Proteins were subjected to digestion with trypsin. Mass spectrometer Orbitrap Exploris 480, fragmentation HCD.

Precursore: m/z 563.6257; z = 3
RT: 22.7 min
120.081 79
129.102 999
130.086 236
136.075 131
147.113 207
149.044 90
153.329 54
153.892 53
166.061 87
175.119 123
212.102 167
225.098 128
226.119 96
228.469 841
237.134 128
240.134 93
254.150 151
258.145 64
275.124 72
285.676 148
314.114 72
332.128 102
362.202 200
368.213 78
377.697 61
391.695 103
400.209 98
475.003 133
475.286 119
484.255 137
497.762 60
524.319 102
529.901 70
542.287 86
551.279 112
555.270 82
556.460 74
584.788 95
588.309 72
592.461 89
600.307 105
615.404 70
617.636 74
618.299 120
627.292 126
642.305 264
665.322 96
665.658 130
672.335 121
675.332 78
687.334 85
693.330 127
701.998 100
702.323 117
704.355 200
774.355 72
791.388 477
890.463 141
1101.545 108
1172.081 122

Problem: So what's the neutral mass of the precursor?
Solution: 1687.855 Da, i.e. (m/z − 1.00728) × 3.

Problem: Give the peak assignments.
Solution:
129.102  b2²⁺
130.086  y1-NH3
147.113  y1
258.145  y2-NH3
314.114  internal PSM(+15.99)-H2O
332.128  internal PSM(+15.99)
362.202  y3
391.695  b7-NH3²⁺
400.209  b7²⁺
475.286  y4
484.255  b9-H2O²⁺
524.319  b5-CH4SO
551.279  y10²⁺
687.334  y6-NH3
704.355  y6
774.355  y7-NH3
791.388  y7
890.463  y8
1101.545  y10

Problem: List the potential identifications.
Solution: KKPSM(+15.99)PNVSNDLSQK
Probability: 0.99
Could also be: none in contention

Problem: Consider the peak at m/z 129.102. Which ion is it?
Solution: m/z 129.102, ion b2²⁺, the first 2 residues (KK), charge 2+.

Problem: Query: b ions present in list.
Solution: b2 and b7.

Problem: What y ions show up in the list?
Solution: y1, y3, y4, y6, y7, y8 and y10.